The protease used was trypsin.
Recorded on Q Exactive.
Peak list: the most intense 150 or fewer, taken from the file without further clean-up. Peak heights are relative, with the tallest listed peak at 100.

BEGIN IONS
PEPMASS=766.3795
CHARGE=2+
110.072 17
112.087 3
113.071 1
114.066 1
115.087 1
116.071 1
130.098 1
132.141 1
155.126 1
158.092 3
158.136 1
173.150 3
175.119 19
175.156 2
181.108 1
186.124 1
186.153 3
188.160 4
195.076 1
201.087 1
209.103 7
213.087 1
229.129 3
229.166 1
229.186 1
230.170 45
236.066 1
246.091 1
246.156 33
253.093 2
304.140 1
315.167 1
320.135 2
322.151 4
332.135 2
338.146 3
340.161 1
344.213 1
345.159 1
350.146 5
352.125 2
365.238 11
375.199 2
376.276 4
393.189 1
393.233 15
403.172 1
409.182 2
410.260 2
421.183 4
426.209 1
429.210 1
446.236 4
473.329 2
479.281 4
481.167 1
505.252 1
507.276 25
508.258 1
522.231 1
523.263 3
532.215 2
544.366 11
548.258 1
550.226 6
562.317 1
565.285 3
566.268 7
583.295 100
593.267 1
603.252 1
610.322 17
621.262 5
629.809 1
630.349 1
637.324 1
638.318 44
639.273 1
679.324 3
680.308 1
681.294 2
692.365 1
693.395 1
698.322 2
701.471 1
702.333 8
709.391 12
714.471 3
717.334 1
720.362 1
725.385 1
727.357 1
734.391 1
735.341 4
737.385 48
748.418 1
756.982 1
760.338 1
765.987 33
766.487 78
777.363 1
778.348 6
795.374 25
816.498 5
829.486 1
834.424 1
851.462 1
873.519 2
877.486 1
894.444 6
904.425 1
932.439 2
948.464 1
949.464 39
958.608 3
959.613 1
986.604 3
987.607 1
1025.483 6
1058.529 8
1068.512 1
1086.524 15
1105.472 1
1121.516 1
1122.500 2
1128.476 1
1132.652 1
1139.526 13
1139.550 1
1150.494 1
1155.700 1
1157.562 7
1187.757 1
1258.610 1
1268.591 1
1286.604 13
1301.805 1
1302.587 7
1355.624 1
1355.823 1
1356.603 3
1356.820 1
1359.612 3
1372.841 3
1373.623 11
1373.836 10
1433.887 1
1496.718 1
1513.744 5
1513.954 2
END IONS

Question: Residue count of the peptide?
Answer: Number of residues: 11.

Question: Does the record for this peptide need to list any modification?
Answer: Yes, the peptide has a TMT 6/10/11-plex tag on the N-terminus.

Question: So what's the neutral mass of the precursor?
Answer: Computed: 1530.744 Da. Method: (m/z − 1.00728) × 2.

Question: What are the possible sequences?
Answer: [TMT6plex]-YNMVPDHAEAR
Est. probability: 99%
Next best: nothing close

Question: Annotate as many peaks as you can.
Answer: y1 175.119 | y2 246.156 | y3 375.199 | y4 446.236 | y5 583.295 | y6 698.322 | y7 795.374 | y8 894.444 | y9 1025.483 | y10 1139.526 | b1 393.233 | b2 507.276 | b3 638.318 | b4 737.385 | b6 949.464 | b7 1086.524 | b8 1157.562 | b9 1286.604 | b10++ 679.324 | y1-NH3 158.092 | y2-NH3 229.129 | y4-NH3 429.210 | y5-H2O 565.285 | y5-NH3 566.268 | y6-H2O 680.308 | y6-NH3 681.294 | y7-H2O 777.363 | y7-NH3 778.348 | y10-H2O 1121.516 | y10-NH3 1122.500 | b4-NH3 720.362 | b6-NH3 932.439 | b7-H2O 1068.512 | b8-H2O 1139.550 | b9-H2O 1268.591 | a1 365.238 | a2 479.281 | a3 610.322 | a4 709.391 | a7 1058.529 | a9 1258.610 | int HA-CO 181.108 | int AE 201.087 | int HA 209.103 | int PD 213.087 | int NM 246.091 | int DH 253.093 | int HAE-H2O 320.135 | int HAE 338.146 | int NMV 345.159 | int PDH 350.146 | int HAEA 409.182 | int PDHA 421.183 | int PDHAE 550.226 | int PDHAEA 621.262 | immonium H 110.072 | immonium R-NH3 112.087 | intact tag 230.170

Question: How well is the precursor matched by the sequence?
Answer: Error in ppm: -0.5 (calculated m/z 766.3799).